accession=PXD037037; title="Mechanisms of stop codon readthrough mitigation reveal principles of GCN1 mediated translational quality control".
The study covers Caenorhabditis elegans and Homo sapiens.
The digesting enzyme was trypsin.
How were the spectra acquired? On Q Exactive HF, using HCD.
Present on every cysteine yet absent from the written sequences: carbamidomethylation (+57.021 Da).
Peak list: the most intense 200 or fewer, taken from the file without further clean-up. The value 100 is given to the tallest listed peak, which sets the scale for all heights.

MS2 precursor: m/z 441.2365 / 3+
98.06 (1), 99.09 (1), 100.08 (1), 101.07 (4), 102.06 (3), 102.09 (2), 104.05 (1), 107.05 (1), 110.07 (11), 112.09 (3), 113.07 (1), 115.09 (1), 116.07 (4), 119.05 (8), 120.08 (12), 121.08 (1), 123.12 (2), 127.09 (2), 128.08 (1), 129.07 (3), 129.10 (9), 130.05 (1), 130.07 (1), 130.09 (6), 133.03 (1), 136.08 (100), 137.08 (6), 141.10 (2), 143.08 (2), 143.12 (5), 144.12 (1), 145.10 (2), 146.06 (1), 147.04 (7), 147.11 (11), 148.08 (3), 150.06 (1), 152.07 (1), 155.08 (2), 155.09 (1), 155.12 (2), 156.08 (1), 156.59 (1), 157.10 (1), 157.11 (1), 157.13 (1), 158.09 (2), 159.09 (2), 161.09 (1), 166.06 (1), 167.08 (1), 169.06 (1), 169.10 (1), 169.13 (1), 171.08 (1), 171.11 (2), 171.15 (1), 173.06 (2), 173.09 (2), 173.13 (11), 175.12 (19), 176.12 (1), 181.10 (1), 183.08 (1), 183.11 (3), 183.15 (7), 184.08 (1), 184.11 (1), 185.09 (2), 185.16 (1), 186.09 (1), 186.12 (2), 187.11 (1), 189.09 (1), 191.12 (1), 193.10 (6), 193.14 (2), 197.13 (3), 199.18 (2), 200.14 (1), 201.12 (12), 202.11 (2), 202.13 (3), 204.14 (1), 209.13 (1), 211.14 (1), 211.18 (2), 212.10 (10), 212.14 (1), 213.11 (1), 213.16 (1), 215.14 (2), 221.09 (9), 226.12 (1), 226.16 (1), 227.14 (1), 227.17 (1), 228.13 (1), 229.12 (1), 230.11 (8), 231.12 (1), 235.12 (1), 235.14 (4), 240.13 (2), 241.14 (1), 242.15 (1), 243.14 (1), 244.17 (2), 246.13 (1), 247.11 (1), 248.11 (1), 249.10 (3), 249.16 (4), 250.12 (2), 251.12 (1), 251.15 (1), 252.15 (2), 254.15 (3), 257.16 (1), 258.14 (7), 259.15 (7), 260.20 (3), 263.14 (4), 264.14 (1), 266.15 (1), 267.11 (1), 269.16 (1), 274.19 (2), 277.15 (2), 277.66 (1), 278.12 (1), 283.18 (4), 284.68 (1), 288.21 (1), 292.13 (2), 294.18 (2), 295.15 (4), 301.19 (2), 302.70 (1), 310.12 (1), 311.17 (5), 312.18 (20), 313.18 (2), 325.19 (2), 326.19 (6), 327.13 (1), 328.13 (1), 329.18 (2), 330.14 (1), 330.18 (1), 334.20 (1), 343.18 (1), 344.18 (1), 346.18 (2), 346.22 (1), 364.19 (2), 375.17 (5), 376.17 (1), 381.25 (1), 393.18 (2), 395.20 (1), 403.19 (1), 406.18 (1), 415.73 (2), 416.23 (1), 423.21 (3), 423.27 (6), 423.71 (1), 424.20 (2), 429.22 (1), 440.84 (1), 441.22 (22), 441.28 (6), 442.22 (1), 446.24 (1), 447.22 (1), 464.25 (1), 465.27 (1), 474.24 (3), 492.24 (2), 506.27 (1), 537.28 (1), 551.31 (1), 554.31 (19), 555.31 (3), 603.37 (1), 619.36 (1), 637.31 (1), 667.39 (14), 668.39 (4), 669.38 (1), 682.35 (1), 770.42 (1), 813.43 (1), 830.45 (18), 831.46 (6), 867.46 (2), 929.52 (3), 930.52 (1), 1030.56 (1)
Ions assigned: 101.07 is int. GA-CO, 102.06 is E immonium, 110.07 is H immonium, 112.09 is R-NH3 immonium, 129.07 is int. GA, 136.08 is Y immonium, 137.08 is Y immonium isotope, 145.10 is int. AT-CO, 155.08 is int. AT-H2O, 156.59 is y2 2+, 157.11 is y1-H2O, 158.09 is y1-NH3, 173.09 is int. AT, 173.13 is int. TV-CO, 175.12 is y1, 176.12 is y1 isotope, 183.11 is int. TV-H2O, 193.10 is a2, 199.18 is int. LL-CO, 201.12 is int. TV, 202.13 is int. TV isotope, 212.10 is int. GAT-H2O, 213.11 is int. GAT-H2O isotope, 215.14 is int. LE-CO, 221.09 is b2, 227.17 is int. LL, 230.11 is int. GAT, 231.12 is int. GAT isotope, 235.14 is int. VY-CO, 243.14 is int. LE, 249.10 is int. EH-H2O, 249.16 is int. YL-CO, 263.14 is int. VY, 264.14 is a3, 267.11 is int. EH, 277.15 is int. YL, 292.13 is b3, 295.15 is y2-NH3, 312.18 is y2, 313.18 is y2 isotope, 329.18 is int. GATV, 334.20 is y5 2+, 346.18 is int. TVY-H2O, 364.19 is int. TVY, 375.17 is b4-H2O, 393.18 is b4, 415.73 is y6 2+, 416.23 is y6 2+ isotope, 423.21 is y3-H2O, 424.20 is y3-NH3, 464.25 is a5, 474.24 is b5-H2O, 492.24 is b5, 537.28 is y4-NH3, 551.31 is y9 2+, 554.31 is y4, 555.31 is y4 isotope, 667.39 is y5, 668.39 is y5 isotope, 813.43 is y6-NH3, 830.45 is y6, 831.46 is y6 isotope, 929.52 is y7, 930.52 is y7 isotope, 1030.56 is y8
Top candidate: YGATVYLLEHR
Reliability: near certain, 99%
Monoisotopic mass: 1320.6826 Da
Precursor error: +3.8 ppm
Explained intensity: 57%
Cleavages seen: 8 of 10
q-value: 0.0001
Order not fixed by the main ion series: Y1-G2, L8-E9